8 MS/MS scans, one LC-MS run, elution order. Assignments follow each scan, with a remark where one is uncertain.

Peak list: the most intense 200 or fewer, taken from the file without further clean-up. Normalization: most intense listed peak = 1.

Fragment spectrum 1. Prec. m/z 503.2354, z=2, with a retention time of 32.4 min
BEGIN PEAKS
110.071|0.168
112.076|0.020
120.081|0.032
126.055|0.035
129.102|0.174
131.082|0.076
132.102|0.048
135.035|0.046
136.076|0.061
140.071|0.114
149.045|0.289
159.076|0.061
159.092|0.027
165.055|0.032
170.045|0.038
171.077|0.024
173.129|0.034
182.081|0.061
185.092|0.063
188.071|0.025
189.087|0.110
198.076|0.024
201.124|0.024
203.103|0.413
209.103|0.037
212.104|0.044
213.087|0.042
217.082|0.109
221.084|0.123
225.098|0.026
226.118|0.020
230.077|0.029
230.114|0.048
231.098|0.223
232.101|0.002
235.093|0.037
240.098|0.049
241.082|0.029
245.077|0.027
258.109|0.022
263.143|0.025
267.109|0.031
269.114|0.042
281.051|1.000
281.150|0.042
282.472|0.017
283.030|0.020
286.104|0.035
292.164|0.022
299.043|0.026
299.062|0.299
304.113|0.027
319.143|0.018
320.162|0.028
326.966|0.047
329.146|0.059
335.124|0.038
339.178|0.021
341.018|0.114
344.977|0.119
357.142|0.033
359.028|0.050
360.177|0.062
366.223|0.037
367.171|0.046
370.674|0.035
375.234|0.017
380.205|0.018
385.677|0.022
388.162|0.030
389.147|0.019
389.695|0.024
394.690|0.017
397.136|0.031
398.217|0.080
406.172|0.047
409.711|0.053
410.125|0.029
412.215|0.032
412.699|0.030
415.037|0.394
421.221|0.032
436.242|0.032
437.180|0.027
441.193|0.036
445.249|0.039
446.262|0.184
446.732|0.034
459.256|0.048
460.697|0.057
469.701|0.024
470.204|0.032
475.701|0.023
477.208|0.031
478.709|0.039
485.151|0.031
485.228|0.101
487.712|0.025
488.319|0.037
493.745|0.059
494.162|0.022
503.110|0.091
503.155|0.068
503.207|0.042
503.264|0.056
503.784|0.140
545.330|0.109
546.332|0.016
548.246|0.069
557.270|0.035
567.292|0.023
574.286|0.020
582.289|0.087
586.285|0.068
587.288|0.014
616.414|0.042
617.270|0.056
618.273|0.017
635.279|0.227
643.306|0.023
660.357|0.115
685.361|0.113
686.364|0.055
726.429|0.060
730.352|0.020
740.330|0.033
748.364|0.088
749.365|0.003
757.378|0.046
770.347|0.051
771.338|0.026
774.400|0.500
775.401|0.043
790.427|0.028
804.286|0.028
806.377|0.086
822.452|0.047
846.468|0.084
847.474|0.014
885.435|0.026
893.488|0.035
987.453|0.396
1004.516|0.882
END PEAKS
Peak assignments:
110.071,Imm-H
136.076,Imm-Y
182.081,y1
230.114,a2
240.098,b2-18
241.082,b2-17
258.109,b2
269.114,y2
360.177,b7-18^2
388.162,y3-18
406.172,y3
412.699,b8^2
441.193,b4-17
477.208,y4
548.246,y5
582.289,b6-18
617.270,y6-18
618.273,y6-18 isotope
635.279,y6
730.352,y7-18
748.364,y7
749.365,y7 isotope
806.377,b8-18
Likeliest peptide: QEISAAHSY, probable, 90%
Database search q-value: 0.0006
Likely also present: TENDVKEGL/2 at m/z 502.75, with y1 132.102, b2 231.098, y4 446.262, y5 545.330, y6 660.357, y7 774.400

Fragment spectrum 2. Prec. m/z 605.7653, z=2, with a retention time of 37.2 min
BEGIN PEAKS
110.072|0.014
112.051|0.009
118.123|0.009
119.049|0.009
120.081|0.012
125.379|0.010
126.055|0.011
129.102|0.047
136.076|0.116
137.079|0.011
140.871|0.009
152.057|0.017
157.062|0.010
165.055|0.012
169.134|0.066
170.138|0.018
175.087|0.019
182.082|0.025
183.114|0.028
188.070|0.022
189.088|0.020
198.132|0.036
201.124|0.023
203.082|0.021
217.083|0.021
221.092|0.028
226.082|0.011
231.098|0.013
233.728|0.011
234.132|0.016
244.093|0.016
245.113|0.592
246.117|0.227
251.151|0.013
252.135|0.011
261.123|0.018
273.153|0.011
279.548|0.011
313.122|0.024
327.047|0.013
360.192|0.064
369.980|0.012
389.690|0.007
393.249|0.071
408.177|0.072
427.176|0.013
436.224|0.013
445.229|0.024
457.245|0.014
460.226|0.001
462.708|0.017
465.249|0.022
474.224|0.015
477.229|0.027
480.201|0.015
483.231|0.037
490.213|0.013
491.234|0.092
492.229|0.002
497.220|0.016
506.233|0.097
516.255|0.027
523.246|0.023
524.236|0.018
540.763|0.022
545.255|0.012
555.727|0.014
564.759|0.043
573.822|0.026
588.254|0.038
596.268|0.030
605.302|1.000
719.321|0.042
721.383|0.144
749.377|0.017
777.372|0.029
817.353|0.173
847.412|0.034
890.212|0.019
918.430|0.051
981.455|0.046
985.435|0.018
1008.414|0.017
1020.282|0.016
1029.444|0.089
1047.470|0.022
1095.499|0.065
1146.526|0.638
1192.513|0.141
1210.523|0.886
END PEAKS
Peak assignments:
136.076,Imm-Y
137.079,Imm-Y isotope
182.082,y1
189.088,a2
217.083,b2
313.122,y2
719.321,y5
847.412,y6
1029.444,b8
1095.499,y8
1210.523,precursor
Likeliest peptide: DTM[+15.9949]KRYSMY, probable, 90%
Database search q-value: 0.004

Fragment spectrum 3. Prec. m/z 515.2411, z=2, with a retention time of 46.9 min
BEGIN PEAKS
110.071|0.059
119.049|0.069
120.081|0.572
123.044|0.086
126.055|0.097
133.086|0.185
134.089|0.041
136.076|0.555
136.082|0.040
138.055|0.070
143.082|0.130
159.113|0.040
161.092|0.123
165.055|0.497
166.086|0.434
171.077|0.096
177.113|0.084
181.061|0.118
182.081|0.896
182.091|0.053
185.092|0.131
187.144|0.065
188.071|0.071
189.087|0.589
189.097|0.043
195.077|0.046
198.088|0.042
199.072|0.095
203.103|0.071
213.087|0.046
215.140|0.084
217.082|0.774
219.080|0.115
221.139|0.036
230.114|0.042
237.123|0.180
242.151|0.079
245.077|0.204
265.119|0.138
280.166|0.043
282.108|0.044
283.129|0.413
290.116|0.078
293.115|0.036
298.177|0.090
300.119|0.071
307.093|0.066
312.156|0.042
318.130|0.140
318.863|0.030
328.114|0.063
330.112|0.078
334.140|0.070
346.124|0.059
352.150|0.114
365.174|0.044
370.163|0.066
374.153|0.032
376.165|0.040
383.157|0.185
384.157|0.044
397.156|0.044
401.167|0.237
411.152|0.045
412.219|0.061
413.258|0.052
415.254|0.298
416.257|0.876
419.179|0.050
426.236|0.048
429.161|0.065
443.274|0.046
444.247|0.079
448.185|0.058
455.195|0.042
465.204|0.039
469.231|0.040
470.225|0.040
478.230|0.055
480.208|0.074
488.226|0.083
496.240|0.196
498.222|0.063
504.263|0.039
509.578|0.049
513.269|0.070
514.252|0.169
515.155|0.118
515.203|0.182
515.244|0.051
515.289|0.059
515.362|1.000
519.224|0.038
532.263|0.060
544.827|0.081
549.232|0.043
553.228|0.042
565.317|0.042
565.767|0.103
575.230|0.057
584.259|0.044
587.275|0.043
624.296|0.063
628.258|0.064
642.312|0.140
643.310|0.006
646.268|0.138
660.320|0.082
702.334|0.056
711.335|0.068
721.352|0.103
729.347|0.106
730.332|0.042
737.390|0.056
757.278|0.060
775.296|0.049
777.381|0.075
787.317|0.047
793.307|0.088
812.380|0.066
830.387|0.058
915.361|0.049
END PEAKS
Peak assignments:
136.076,Imm-Y
182.081,y1
189.087,a2
199.072,b2-18
217.082,b2
265.119,y2-18
283.129,y2
300.119,b3-18
318.130,b3
352.150,y3-18
370.163,y3
401.167,b4-18
419.179,b4
444.247,internal-TTLQ
480.208,y4-18
498.222,y4
504.263,a5
515.244,precursor^2
532.263,b5
642.312,b6-18
643.310,b6-18 isotope
660.320,b6
729.347,b7-18
730.332,b7-17
830.387,b8-18
Likeliest peptide: SETTLQSTY, confident, 99%
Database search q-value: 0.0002

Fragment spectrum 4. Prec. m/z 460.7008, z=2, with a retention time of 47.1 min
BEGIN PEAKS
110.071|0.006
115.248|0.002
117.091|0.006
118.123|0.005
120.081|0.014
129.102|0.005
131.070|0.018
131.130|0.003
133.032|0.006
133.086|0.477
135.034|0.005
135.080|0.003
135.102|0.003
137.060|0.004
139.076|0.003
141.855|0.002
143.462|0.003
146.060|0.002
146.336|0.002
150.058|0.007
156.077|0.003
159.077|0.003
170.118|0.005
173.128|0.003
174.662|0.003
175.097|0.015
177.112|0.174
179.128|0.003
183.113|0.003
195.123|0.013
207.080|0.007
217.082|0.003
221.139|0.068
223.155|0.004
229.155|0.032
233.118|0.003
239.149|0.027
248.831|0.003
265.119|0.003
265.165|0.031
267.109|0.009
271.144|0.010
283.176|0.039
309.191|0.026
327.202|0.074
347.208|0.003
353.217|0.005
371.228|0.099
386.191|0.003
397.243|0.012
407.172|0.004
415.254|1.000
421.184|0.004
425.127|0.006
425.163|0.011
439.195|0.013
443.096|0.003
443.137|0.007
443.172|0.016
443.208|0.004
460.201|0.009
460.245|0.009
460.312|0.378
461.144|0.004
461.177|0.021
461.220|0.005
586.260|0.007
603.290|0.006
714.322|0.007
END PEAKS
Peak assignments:
110.071,Imm-H
120.081,Imm-F
150.058,y1
207.080,y2
267.109,b2
421.184,b4-18
439.195,b4
586.260,b5
714.322,b6
Likeliest peptide: HETAFQGM, possible, 60%; alternatively another sequence or form, possible, 40%

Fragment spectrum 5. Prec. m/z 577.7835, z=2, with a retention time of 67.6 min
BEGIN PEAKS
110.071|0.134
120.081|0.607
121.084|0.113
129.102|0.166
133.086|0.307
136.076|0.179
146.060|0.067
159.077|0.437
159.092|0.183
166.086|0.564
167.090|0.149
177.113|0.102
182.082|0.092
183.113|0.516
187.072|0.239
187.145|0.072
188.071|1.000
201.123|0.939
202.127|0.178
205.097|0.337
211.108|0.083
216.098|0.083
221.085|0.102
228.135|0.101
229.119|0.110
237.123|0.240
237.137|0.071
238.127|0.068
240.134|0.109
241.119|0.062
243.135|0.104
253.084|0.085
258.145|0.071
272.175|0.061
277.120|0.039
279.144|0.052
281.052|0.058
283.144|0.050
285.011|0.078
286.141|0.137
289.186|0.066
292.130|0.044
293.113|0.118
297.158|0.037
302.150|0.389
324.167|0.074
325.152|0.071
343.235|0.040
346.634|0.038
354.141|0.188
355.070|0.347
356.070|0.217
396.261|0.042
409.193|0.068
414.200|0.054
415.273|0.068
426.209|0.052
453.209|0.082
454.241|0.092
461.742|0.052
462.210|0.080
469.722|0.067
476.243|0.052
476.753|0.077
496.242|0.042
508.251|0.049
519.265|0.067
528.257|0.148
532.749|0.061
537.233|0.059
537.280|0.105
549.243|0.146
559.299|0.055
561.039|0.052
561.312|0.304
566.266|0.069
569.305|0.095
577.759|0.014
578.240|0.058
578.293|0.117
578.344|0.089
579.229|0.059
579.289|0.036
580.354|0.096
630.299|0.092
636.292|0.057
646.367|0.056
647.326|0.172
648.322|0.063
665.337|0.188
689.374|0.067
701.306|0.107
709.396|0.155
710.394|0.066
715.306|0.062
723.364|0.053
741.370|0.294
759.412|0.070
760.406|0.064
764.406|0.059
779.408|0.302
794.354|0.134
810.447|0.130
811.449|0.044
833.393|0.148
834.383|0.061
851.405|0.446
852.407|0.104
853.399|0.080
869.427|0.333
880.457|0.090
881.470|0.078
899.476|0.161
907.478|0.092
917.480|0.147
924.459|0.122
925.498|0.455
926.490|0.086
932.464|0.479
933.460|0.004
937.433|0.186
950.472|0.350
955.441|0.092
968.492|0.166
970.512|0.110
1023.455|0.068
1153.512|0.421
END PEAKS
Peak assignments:
110.071,Imm-H
159.077,a2
159.092,Imm-W
187.072,b2
205.097,y1
258.145,a3
286.141,b3
324.167,internal-VHS
414.200,b4
426.209,b8^2
476.243,y8-17^2
528.257,y4
723.364,y6-18
741.370,y6
833.393,b8-18
834.383,b8-17
851.405,b8
852.407,b8 isotope
869.427,y7
932.464,b9-18
933.460,b9-18 isotope
950.472,b9
968.492,y8
Likeliest peptide: DAVQNVHSVW, confident, 99%
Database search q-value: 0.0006

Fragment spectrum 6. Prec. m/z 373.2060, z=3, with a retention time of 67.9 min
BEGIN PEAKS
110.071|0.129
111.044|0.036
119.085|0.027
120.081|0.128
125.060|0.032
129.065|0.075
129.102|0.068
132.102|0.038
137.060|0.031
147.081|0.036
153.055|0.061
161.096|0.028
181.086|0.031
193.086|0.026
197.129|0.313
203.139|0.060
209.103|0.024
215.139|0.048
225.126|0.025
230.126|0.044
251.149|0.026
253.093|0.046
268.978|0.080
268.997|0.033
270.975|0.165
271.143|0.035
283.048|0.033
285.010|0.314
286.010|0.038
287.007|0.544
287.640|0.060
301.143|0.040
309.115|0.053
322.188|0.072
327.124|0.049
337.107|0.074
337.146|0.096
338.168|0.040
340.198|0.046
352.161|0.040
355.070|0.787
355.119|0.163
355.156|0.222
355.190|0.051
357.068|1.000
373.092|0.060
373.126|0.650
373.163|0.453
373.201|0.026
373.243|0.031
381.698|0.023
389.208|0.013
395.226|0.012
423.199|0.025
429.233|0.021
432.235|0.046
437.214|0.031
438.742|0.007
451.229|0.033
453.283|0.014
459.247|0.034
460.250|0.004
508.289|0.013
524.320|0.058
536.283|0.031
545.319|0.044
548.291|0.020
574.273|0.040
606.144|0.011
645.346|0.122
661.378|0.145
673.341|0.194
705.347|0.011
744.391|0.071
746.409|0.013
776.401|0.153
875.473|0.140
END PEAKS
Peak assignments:
110.071,Imm-H
132.102,y1
203.139,y2
215.139,a2
225.126,b2-18
322.188,y3-18
340.198,y3
429.233,y8-18^2
453.283,y4
524.320,y5
661.378,y6
776.401,y7
875.473,y8
Likeliest peptide: EIVDHALHAL, probable, 90%
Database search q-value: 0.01

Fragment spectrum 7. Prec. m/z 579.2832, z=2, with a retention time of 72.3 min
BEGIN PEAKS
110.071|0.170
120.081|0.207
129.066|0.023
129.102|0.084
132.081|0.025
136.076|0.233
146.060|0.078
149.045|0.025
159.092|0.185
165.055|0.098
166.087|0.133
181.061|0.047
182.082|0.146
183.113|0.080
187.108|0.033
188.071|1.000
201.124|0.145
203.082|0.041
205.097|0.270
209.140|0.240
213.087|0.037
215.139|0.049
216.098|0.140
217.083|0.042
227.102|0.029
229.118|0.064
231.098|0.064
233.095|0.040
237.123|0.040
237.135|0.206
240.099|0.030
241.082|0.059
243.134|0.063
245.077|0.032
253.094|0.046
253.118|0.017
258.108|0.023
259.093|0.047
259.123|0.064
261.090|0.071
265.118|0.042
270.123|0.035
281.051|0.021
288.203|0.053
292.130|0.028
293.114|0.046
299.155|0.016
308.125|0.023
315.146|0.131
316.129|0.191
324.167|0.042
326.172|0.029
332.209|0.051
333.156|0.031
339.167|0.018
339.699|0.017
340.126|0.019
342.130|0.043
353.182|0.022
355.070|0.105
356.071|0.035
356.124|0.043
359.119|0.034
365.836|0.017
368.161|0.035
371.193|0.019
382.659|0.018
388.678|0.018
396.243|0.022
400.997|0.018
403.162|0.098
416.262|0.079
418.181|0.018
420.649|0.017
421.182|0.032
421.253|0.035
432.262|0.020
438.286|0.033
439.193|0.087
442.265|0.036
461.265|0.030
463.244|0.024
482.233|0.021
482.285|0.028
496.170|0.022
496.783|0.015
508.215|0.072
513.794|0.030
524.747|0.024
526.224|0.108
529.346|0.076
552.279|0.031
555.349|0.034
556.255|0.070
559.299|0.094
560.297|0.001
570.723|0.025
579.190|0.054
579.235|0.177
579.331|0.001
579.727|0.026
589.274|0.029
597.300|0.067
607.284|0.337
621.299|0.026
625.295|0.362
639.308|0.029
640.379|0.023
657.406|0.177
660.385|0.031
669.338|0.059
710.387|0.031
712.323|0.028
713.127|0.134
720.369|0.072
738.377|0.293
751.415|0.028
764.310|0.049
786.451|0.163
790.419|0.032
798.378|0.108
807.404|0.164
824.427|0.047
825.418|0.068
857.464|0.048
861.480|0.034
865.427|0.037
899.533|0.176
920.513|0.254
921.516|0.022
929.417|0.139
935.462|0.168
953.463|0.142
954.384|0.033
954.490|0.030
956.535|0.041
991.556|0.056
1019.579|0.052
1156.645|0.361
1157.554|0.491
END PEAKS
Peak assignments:
110.071,Imm-H
159.092,Imm-W
187.108,b2
205.097,y1
315.146,y2-18
316.129,y2-17
324.167,b3
333.156,y2
340.126,internal-HDS
403.162,y3-17
421.182,b4-18
439.193,b4
508.215,b5-18
526.224,b5
597.300,a6
607.284,b6-18
625.295,b6
710.387,a7
720.369,b7-18
738.377,b7
807.404,b8-18
825.418,b8
935.462,b9-18
953.463,b9
1157.554,precursor
Likeliest peptide: SVHDSVISQW, confident, 99%
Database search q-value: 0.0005

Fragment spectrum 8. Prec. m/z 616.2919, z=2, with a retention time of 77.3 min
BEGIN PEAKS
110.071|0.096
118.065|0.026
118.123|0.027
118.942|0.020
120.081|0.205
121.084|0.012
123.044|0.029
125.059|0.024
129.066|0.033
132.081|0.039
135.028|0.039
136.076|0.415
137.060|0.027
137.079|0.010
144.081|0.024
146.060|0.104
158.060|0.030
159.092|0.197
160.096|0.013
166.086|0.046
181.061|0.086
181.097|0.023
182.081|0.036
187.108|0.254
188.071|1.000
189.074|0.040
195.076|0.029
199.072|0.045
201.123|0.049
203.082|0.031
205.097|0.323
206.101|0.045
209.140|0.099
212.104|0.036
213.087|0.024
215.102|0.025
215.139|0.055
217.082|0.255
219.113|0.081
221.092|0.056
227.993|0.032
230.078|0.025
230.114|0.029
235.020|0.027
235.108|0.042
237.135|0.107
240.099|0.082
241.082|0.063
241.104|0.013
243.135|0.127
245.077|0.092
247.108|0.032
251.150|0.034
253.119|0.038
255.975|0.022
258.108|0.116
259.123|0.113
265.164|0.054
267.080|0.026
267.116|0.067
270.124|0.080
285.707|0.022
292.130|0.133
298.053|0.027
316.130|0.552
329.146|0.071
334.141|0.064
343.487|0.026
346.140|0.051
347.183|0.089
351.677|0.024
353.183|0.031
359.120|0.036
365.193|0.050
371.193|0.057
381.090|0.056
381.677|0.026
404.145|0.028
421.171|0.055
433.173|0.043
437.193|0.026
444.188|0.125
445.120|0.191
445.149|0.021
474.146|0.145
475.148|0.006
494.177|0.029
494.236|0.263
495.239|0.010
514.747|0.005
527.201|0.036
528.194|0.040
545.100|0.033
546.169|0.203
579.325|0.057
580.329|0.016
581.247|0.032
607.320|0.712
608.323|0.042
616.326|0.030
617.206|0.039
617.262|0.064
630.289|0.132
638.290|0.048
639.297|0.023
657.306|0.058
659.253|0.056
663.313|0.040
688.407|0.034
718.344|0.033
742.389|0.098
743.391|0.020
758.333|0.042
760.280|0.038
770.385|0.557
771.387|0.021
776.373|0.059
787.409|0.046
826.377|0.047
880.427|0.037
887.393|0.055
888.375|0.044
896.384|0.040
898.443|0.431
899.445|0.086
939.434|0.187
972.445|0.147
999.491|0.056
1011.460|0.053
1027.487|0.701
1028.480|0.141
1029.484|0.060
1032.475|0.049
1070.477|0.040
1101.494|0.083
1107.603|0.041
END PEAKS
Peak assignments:
110.071,Imm-H
136.076,Imm-Y
137.079,Imm-Y isotope
159.092,Imm-W
160.096,Imm-W isotope
205.097,y1
206.101,y1 isotope
209.140,a2
215.139,internal-EL-28
230.114,internal-QE-28
237.135,b2
240.099,internal-QE-18
241.104,internal-QE-18 isotope
243.135,internal-EL
258.108,internal-QE
292.130,internal-YQ
316.130,y2-18
334.141,y2
347.183,b3-18
353.183,internal-QEL-18
365.193,b3
371.193,internal-QEL
421.171,internal-YQE
444.188,y3-18
494.236,b4
495.239,b4 isotope
579.325,a5
580.329,a5 isotope
607.320,b5
608.323,b5 isotope
742.389,a6
743.391,a6 isotope
770.385,b6
771.387,b6 isotope
880.427,b7-18
898.443,b7
899.445,b7 isotope
999.491,a8
1027.487,b8
Likeliest peptide: HVQELYQEW, confident, 99%
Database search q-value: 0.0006

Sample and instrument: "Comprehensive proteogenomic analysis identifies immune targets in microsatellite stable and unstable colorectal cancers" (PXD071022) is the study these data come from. Sample source (organism): Homo sapiens. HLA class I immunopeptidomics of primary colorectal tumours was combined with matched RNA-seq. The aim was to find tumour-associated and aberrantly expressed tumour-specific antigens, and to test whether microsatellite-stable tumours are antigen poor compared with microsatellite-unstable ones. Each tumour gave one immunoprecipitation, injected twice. Experimental condition: material: primary tumor tissue (large intestine); clinical group: colorectal adenocarcinoma; extract: HLA class I peptides (W6/32 immunoprecipitation). Digestion: none; peptides measured without protease treatment. The instrument used was Orbitrap Ascend.